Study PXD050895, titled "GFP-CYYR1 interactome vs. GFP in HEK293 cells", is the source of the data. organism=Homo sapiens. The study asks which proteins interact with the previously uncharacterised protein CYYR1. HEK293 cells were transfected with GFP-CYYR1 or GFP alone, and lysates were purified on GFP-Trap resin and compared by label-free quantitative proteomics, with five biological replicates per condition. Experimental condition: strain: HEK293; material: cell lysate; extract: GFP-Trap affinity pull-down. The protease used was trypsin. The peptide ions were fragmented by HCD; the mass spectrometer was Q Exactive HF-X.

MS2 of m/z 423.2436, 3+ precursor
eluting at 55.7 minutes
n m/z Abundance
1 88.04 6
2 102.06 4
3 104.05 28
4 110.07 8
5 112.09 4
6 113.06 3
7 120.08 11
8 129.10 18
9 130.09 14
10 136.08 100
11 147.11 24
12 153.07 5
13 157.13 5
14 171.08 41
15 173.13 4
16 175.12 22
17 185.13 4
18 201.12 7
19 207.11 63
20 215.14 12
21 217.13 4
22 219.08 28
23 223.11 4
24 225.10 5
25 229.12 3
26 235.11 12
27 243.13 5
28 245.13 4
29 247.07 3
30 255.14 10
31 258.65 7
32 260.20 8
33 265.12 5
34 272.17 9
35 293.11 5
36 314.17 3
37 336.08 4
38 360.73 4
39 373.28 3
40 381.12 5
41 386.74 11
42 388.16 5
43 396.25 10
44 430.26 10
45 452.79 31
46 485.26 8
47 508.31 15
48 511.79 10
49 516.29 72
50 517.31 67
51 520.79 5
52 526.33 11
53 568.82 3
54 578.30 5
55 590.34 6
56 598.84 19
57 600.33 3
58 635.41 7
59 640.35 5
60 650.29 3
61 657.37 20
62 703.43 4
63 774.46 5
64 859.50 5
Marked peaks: y1+ +R (175.12), y5++ (360.73), y6++ +A (396.25), y7++ +L (452.79), y8++ +E (517.31), y9++ +Y (598.84), b2+ +AY (235.11), y4-NH3+ (590.34), y5-NH3+ (703.43), y6-NH3+ (774.46), y8-H2O++ (508.31), a2+ (207.11), internal LA-CO (157.13), internal LA (185.13), internal EL-CO (215.14), internal EL (243.13), internal YE-CO (265.12), internal YE (293.11), internal ELA (314.17), immonium E (102.06), immonium R-NH3 (112.09), immonium Y (136.08)
Candidate peptides:
1. AYELALYLRR: almost certain
Mods: none | Theoretical neutral mass: 1266.7085 Da | Matched intensity: 47% | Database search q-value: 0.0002 | From protein: Isoform IIb of Profilin-2 (PFN2, P35080-2) | Taxon: Homo sapiens | Neutral mass: 1266.709 Da